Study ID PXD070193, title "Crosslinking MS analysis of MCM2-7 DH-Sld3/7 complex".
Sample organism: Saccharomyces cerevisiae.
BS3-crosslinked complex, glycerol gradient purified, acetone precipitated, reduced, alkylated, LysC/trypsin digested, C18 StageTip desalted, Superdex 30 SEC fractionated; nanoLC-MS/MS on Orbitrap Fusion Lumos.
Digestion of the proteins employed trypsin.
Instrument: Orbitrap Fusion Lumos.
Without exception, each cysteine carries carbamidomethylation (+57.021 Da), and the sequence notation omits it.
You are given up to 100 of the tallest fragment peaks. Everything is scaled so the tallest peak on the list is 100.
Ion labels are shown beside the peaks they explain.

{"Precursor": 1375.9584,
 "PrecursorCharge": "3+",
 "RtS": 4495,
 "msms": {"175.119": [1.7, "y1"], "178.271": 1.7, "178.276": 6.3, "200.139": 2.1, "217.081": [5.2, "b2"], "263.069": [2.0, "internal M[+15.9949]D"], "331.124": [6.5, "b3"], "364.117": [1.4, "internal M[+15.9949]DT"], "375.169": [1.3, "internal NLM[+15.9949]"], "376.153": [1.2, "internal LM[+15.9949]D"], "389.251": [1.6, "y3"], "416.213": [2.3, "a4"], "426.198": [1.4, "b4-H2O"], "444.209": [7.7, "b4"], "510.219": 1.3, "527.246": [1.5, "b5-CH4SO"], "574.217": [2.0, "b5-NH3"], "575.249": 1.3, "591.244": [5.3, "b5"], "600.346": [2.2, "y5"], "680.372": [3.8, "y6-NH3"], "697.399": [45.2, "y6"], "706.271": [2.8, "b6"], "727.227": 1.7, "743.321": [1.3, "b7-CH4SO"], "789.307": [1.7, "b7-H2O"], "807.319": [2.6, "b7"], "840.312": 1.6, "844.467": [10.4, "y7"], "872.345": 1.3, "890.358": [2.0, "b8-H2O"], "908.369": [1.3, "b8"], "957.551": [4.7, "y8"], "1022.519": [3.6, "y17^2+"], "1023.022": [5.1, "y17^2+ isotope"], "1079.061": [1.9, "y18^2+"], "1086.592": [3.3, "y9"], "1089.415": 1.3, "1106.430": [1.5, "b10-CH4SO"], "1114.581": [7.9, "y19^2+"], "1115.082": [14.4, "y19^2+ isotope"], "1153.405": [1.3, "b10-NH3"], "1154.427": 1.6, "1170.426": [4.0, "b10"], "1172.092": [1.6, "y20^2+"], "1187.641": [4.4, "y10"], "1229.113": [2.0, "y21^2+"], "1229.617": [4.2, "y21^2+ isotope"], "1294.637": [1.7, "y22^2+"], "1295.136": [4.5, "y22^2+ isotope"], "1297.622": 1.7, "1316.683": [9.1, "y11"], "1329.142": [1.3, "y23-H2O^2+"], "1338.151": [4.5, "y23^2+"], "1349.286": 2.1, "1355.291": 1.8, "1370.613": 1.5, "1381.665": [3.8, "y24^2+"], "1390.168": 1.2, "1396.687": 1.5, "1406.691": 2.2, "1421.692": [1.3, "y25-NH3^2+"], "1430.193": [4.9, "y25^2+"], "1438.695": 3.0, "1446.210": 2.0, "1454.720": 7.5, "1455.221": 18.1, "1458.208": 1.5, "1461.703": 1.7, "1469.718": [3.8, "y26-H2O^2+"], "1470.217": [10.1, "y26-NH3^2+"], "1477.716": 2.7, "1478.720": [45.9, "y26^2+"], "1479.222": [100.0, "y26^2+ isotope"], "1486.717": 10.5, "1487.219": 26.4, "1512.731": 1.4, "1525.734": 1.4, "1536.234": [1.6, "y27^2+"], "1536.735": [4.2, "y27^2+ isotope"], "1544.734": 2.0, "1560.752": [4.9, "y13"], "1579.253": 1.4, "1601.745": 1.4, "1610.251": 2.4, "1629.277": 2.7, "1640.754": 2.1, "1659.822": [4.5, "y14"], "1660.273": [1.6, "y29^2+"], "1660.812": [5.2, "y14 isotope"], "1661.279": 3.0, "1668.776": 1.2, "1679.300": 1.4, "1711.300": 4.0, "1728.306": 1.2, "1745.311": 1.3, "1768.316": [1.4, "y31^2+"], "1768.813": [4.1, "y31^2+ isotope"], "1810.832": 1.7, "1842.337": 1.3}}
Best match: SENLM[+15.9949]DTTM[+15.9949]DPPSSMNDALREVVEDETELFPPNLTR
Est. probability: 0.99
PTMs: oxidation on M5 and oxidation on M9; Cleavages seen: 29 of 35; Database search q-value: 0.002; Measured neutral mass: 4124.853 Da; Stretches of unproven order: S1-E2, R20-V22, E24-D25, P32-N33, L34-T35